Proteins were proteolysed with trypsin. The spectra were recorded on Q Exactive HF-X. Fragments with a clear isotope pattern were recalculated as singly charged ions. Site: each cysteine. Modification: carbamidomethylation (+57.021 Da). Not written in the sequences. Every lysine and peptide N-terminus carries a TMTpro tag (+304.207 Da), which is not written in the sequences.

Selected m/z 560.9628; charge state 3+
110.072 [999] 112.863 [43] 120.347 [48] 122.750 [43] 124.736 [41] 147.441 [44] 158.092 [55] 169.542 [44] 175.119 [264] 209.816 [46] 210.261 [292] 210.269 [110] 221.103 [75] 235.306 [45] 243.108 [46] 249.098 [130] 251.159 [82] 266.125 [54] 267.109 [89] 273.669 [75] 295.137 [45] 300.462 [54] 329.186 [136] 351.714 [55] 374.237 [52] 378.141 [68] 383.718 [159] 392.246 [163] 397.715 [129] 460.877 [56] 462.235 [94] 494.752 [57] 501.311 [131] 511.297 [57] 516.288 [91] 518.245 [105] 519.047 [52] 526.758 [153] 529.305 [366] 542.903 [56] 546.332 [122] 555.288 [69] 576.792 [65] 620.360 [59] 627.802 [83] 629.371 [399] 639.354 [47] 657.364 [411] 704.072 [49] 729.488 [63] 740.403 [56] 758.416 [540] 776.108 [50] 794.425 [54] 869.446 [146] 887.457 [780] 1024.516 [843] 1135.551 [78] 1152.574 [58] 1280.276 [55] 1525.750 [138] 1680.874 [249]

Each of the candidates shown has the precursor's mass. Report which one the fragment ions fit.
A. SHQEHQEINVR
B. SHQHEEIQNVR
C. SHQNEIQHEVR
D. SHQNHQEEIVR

Candidate B: SHQHEEIQNVR. The b and y ions that match come to 12 for A, 16 for B, 8 for C and 8 for D.

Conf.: 99%
Explained peaks:
110.072  imm(H)
1024.516  y_8
887.457  y_7
758.416  y_6
657.364  b_3
629.371  y_5
529.305  b_2
175.119  y_1
1680.874  p
392.246  b_1
526.758  b_6(2+)
869.446  y_7-18
329.186  b_3(2+)
501.311  a_2
249.098  internal HE-18
397.715  b_4(2+)
518.245  b_6-17(2+)
462.235  b_5(2+)
516.288  y_4
267.109  internal HE
1135.551  y_9-17
555.288  p-17(3+)
576.792  y_9(2+)
1152.574  y_9
511.297  b_2-18
740.403  y_6-18
158.092  y_1-17
266.125  internal HQ
794.425  b_4
639.354  b_3-18
243.108  internal QN